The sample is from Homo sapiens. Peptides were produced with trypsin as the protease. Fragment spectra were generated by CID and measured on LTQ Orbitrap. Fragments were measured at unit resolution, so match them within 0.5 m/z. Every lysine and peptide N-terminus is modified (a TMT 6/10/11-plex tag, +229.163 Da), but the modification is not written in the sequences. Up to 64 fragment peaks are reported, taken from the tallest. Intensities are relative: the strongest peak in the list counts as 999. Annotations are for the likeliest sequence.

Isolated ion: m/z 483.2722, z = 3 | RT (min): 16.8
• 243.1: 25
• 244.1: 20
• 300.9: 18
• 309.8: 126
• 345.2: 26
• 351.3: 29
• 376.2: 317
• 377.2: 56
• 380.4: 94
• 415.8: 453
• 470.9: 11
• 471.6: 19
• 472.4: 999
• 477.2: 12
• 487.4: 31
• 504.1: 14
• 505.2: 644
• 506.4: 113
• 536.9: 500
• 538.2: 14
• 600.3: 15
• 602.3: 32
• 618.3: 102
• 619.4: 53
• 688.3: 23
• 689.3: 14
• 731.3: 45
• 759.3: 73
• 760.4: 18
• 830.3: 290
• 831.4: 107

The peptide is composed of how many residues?
9 residues in total.

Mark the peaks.
y1 +K = 376.2, y2 +E = 505.2, y3 +L = 618.3, y3(2+) = 309.8, y4(2+) +A = 345.2, y5 +A = 760.4, b4 = 688.3, b5 +A = 759.3, b6 +A = 830.3, b6(2+) = 415.8, b7(2+) +L = 472.4, b8(2+) +E = 536.9, y2-H2O = 487.4, b5(2+) or y5(2+) = 380.4, y1 isotope = 377.2, y2 isotope = 506.4, y3 isotope = 619.4, b6 isotope = 831.4

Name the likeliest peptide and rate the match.
EEAEAALEK
Confidence in the match: confident, 99%

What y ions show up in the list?
y1, y2, y3, y4 and y5.